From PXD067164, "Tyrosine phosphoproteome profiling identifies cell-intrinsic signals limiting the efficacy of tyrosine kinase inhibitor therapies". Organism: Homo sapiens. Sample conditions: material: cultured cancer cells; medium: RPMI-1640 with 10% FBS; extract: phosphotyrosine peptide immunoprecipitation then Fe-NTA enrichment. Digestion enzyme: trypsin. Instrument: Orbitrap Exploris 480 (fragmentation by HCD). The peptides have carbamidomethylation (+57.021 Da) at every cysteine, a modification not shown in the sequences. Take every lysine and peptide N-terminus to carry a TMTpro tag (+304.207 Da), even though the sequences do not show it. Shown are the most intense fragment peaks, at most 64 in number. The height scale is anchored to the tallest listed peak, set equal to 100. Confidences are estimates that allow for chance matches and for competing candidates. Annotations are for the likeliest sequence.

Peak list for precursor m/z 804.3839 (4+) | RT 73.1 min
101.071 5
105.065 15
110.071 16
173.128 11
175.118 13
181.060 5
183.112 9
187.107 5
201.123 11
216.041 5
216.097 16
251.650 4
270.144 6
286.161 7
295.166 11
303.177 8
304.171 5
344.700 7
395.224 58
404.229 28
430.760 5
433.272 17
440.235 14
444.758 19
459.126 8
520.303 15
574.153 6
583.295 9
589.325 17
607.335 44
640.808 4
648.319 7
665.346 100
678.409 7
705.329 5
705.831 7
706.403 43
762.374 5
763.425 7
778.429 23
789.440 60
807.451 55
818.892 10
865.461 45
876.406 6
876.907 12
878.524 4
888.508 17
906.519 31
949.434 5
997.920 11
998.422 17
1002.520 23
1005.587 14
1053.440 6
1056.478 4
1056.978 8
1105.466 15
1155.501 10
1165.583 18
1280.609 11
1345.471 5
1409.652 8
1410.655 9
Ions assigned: {"101.071": "imm(Q)", "110.071": "imm(H)", "173.128": "internal VT-CO", "175.118": "y1", "183.112": "internal VT-H2O", "187.107": "internal SV", "201.123": "internal VT", "216.041": "imm(Y(ph))", "216.097": "internal SQ", "303.177": "y2", "433.272": "b1", "440.235": "y3", "459.126": "internal SQY(+79.97)", "520.303": "b2", "574.153": "internal SQY(+79.97)D", "583.295": "y9++", "589.325": "b3-H2O", "607.335": "b3", "640.808": "y10++", "648.319": "y5-NH3", "665.346": "y5", "678.409": "a4", "705.329": "y11++", "705.831": "y11++ 13C", "706.403": "b4", "778.429": "y6", "789.440": "b5-H2O", "807.451": "b5", "818.892": "y13++", "865.461": "y7", "876.406": "y14++", "876.907": "y14++ 13C", "878.524": "a6", "888.508": "b6-H2O", "906.519": "b6", "997.920": "y15++", "998.422": "y15++ 13C", "1002.520": "y8", "1005.587": "b7", "1053.440": "y16-NH3++", "1105.466": "y17++", "1165.583": "y9", "1280.609": "y10", "1409.652": "y11", "1410.655": "y11 13C"}
Proposed peptides:
1) QSSVTVVSQY(+79.97)DNLEDYHSLPQHQR, 95%
Calculated monoisotopic mass: 3213.5053 Da
Error: +0.4 ppm
Bond coverage: 20 of 23
Taxon: Homo sapiens
Observed mass: 3213.506 Da